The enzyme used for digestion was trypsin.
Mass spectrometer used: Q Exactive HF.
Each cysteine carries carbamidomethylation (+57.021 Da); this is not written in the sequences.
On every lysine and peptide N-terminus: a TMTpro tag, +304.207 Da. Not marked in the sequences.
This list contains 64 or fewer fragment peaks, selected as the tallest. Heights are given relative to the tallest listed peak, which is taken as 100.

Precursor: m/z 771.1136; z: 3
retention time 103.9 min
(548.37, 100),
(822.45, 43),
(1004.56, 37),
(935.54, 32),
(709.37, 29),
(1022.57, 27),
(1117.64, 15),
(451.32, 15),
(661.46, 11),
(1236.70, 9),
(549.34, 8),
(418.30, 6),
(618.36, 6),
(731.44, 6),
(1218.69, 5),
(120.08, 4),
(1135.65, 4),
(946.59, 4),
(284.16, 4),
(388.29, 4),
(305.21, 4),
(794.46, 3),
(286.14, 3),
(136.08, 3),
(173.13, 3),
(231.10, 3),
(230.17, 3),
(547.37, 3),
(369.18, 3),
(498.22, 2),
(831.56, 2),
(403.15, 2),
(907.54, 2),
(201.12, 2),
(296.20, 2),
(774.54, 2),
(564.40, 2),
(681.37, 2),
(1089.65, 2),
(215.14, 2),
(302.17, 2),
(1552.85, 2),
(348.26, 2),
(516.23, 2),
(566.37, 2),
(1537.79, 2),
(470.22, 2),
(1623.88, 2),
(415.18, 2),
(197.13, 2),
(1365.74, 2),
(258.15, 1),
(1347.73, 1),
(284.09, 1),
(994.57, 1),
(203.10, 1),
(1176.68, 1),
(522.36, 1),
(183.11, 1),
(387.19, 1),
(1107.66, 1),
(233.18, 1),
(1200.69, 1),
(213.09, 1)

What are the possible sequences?
LMCLLSITEN(+0.98)GLIPK, probability 0.99

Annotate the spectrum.
- 173.13: int LS-CO
- 183.11: int LS-H2O
- 197.13: int IT-H2O
- 201.12: int LS
- 203.10: int TE-CO
- 213.09: int TE-H2O
- 215.14: int IT
- 231.10: int TE
- 284.16: int SIT-H2O
- 286.14: int N(+0.98)GL
- 302.17: int SIT
- 305.21: whole tag
- 403.15: int TEN(+0.98)G
- 415.18: int EN(+0.98)GL
- 418.30: b_1+
- 451.32: y_1+
- 548.37: y_2+
- 549.34: b_2+
- 661.46: y_3+
- 681.37: a_3+
- 709.37: b_3+
- 774.54: y_4+
- 794.46: a_4+
- 822.45: b_4+
- 831.56: y_5+
- 907.54: a_5+
- 935.54: b_5+
- 946.59: y_6+
- 994.57: a_6+
- 1004.56: b_6-H2O+
- 1022.57: b_6+
- 1107.66: a_7+
- 1117.64: b_7-H2O+
- 1135.65: b_7+
- 1176.68: y_8+
- 1218.69: b_8-H2O+
- 1236.70: b_8+
- 1347.73: b_9-H2O+
- 1365.74: b_9+
- 1537.79: b_11+

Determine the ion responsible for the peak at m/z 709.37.
The ion observed at m/z 709.37 is b_3+. It represents the first 3 residues (LMC), charge 1+.